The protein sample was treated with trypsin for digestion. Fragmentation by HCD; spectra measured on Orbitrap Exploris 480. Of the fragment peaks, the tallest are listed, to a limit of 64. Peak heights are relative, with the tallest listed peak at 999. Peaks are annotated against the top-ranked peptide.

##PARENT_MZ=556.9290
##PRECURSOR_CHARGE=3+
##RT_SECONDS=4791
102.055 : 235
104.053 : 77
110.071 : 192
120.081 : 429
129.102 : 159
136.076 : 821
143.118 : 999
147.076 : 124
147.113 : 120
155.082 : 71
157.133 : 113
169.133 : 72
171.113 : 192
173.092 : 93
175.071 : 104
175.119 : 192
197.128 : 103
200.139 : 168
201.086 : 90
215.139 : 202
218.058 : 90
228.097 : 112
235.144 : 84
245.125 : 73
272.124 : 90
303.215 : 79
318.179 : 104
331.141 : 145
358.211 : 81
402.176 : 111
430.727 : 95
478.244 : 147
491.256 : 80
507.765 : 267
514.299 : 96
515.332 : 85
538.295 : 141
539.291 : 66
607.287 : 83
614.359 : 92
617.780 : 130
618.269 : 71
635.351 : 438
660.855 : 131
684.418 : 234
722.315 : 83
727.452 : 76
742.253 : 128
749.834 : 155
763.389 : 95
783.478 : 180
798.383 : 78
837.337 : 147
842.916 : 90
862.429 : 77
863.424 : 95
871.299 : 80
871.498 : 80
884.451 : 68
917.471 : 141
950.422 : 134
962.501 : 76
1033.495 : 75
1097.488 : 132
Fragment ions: y1+ at 175.12, y4+ at 478.24, y5+ at 607.29, y6+ at 722.32, y7+ at 837.34, y8+ at 950.42, y9+ at 1097.49, y10++ at 617.78, y12++ at 749.83, b2+ at 171.11, y9-CH4SO+ at 1033.50, a2+ at 143.12, YTH internal at 402.18, imm. E at 102.06, imm. M at 104.05, imm. H at 110.07, imm. F at 120.08, imm. Y at 136.08
Call: GIYTHFLDDEGM(+15.99)VR
Match probability: 0.99
Intensity explained: 45%; Neutral mass: 1667.765 Da; Order not shown by the fragments: G1-I2, Y3-T4, G11-V13